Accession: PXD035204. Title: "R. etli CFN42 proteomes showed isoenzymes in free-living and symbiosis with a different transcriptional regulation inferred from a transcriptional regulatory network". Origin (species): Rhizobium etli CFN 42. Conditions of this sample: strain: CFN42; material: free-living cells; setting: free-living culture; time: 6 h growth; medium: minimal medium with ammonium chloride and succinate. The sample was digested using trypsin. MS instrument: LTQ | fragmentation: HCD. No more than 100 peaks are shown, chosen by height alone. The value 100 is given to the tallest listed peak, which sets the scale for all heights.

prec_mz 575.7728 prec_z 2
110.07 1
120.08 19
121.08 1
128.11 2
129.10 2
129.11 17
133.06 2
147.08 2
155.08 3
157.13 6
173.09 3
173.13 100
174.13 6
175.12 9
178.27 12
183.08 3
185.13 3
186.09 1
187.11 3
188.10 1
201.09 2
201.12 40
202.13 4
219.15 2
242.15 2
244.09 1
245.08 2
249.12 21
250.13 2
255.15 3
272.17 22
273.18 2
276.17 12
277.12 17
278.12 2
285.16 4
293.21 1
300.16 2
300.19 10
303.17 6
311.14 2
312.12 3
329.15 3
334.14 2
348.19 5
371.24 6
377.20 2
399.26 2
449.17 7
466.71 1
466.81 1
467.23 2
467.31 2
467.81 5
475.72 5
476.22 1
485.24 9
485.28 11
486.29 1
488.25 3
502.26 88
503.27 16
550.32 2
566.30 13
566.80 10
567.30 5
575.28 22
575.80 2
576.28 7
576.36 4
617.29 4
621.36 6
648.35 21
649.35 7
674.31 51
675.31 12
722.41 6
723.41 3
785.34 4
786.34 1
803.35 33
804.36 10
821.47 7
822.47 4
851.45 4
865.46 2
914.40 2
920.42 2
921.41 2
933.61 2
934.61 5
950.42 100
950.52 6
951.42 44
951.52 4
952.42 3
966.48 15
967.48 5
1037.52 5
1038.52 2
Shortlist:
1. TVFEGDPETR: very strong
Monoisotopic mass: 1149.5302 Da
Explained intensity: 65%
Source protein: Molecular chaperone protein, DnaJ family (djlA, Q2K6A7)
Position in protein: 28-37
Precursor neutral mass: 1149.531 Da
Peak annotations:
m/z 120.08: imm F
m/z 121.08: imm F M+1
m/z 173.13: a2
m/z 174.13: a2 M+1
m/z 175.12: y1
m/z 201.12: b2
m/z 202.13: b2 M+1
m/z 249.12: int(FE-CO)
m/z 250.13: int(FE-CO) M+1
m/z 276.17: y2
m/z 277.12: int(FE)
m/z 278.12: int(FE) M+1
m/z 329.15: y6-NH3(2+)
m/z 334.14: int(FEG)
m/z 348.19: b3
m/z 449.17: int(FEGD)
m/z 466.71: y8-H2O(2+)
m/z 475.72: y8(2+)
m/z 476.22: y8(2+) M+1
m/z 502.26: y4
m/z 503.27: y4 M+1
m/z 617.29: y5
m/z 674.31: y6
m/z 675.31: y6 M+1
m/z 785.34: y7-H2O
m/z 786.34: y7-H2O M+1
m/z 803.35: y7
m/z 804.36: y7 M+1
m/z 950.42: y8
m/z 951.42: y8 M+1
m/z 952.42: y8 M+2